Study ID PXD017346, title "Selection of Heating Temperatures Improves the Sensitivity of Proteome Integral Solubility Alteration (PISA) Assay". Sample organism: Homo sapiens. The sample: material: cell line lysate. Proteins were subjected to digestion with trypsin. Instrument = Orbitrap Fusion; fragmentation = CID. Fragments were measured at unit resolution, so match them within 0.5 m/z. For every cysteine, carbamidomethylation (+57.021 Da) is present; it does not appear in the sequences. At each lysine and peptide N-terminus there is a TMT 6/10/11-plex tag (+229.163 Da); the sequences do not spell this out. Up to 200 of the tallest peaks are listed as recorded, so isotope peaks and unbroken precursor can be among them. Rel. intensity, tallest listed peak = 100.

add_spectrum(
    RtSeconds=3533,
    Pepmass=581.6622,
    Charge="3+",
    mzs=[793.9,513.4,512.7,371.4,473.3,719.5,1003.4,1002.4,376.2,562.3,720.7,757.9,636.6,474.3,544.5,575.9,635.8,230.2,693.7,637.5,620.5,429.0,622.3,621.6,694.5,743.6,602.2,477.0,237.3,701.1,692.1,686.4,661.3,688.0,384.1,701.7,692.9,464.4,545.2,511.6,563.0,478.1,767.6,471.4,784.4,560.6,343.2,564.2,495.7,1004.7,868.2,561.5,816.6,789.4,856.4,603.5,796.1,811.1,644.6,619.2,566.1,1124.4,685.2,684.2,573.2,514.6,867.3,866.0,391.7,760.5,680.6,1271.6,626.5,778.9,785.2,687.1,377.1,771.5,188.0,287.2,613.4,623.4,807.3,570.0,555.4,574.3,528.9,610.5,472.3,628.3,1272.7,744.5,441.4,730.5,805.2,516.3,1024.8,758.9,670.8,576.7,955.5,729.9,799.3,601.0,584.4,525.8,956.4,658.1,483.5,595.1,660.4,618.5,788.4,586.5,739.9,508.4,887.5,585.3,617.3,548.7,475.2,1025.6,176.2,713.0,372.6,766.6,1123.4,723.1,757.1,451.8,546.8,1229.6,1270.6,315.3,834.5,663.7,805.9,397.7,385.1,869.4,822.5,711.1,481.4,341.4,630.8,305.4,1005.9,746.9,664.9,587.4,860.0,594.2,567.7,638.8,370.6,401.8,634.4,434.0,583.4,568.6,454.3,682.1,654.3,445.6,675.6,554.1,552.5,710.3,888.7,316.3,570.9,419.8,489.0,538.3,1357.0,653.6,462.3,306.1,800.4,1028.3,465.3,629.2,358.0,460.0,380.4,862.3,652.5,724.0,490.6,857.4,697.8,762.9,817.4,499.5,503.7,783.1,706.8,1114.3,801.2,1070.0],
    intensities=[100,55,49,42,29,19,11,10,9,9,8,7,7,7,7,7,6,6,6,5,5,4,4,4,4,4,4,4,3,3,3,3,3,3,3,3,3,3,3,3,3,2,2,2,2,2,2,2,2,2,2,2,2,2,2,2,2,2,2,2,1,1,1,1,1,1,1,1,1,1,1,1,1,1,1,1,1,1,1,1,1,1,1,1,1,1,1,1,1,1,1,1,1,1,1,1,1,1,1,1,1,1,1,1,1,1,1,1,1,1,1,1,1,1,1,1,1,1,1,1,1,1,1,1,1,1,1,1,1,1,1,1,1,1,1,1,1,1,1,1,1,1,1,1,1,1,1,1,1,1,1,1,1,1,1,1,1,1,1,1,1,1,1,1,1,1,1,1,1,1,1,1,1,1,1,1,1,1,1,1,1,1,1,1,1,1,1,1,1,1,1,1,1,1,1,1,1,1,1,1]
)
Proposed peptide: LQMWVDVFPK plus a sodium ion in place of a proton (+21.982 Da), site not determined
Probability correct: 0.90
Protein match: Myoferlin (MYOF, Q9NZM1) | Position in protein: 1760-1769
Assignments: y2 2+ at 237.3 | b1 at 343.2 | y1 at 376.2 | y1 isotope at 377.1 | y5 2+ at 429.0 | b2 at 471.4 | b2 isotope at 472.3 | y2 at 473.3 | y2 isotope at 474.3 | b6 2+ at 512.7 | b7 2+ or y7-H2O 2+ at 562.3 | precursor-H2O 3+ at 575.9 | b3 at 602.2 | y3 at 620.5 | b8 2+ at 635.8 | y9 2+ at 701.1 | y4 at 719.5 | y4 isotope at 720.7